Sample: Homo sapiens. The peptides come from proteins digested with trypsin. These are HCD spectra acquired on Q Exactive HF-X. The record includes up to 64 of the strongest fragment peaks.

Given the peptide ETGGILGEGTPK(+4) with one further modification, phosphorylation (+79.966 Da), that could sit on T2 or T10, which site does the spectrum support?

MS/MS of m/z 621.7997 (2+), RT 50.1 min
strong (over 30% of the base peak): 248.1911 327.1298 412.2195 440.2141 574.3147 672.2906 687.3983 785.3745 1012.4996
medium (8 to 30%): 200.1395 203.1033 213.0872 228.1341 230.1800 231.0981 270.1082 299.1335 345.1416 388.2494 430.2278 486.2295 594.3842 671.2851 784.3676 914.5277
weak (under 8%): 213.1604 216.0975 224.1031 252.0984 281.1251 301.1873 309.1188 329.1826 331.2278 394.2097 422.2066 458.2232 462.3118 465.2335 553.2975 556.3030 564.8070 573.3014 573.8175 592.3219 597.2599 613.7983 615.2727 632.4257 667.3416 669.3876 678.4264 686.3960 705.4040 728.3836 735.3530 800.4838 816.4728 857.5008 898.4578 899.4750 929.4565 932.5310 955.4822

Modification site T10, peptide ETGGILGEGT(ph)PK(+4). What is seen for y_6 at 672.2906, y_7 at 785.3745 and y_10 at 1012.4996 fits T10 and does not fit T2.

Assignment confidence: 99%
Assignments:
y_6	672.2906
y_7	785.3745
b_4-H2O	327.1298
y_7-H3PO4	687.3983
b_5-H2O	440.2141
y_2	248.1911
y_6-H3PO4	574.3147
y_10	1012.4996
y_4-H3PO4	388.2494
a_2	203.1033
y_10-H3PO4	914.5277
b_2-H2O	213.0872
b_3-H2O	270.1082
y_4	486.2295
b_4	345.1416
a_5	430.2278
b_2	231.0981
y_2-H2O	230.1800
int. GGI	228.1341
y_8	898.4578
y_9	955.4822
int. TGGI	329.1826
b_6-H2O	553.2975
y_3-H3PO4	331.2278
int. TGG	216.0975
y_5	615.2727
b_5	458.2232
y_5-H2O	597.2599
y_8-H3PO4	800.4838
y_9-H3PO4	857.5008